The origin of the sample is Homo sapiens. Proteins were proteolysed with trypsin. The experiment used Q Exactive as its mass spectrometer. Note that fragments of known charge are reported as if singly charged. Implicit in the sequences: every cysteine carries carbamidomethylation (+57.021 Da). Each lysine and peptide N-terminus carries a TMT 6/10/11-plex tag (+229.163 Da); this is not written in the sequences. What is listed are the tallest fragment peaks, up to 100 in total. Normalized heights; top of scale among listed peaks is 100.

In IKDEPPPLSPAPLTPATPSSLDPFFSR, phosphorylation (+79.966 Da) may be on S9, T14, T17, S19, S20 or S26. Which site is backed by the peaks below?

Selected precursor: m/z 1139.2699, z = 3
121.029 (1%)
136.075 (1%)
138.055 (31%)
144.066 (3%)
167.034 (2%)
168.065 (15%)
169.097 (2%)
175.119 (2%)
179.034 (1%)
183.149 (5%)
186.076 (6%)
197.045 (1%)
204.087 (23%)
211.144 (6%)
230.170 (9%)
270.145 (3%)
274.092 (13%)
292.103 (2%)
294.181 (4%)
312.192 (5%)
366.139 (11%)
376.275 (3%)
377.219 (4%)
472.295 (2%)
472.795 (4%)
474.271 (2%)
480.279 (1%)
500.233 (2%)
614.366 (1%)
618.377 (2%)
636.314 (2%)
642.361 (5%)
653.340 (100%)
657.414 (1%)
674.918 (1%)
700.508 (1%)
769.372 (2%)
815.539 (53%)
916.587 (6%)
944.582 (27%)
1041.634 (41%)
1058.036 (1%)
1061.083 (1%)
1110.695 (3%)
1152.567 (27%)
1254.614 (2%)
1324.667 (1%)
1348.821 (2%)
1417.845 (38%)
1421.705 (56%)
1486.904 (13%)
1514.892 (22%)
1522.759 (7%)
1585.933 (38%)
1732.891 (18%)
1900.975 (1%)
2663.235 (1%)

Site assignment: S9 (IKDEPPPLS[+79.9663]PAPLTPATPSSLDPFFSR). A modification at S9 accounts for y14 at 1522.759, y16 at 1732.891 and y18 at 1900.975, whereas one at T14 does not. For y13 at 1421.705, y14 at 1522.759 and y16 at 1732.891, S9 gives a match and placement on T17 gives none. S9 fits y10 at 1152.567, y13 at 1421.705 and y16 at 1732.891; the alternative, S19, fails to.

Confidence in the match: very high
Peak annotations: y1 (175.119) | y5 (653.340) | y10 (1152.567) | y13 (1421.705) | y14 (1522.759) | y16 (1732.891) | y18 (1900.975) | b2 (700.508) | b3 (815.539) | b4 (944.582) | b4 2+ (472.795) | b5 (1041.634) | b7 2+ (618.377) | b8 (1348.821) | b8 2+ (674.918) | y5-NH3 (636.314) | b9-H3PO4 (1417.845) | b10-H3PO4 (1514.892) | b11-H3PO4 (1585.933) | a4 (916.587) | int PA (169.097) | int PL-CO (183.149) | int PL (211.144) | int TPA (270.145) | int PLT-H2O (294.181) | int PLT (312.192) | int PAPLT (480.279) | int PSSLD (500.233) | whole tag (230.170)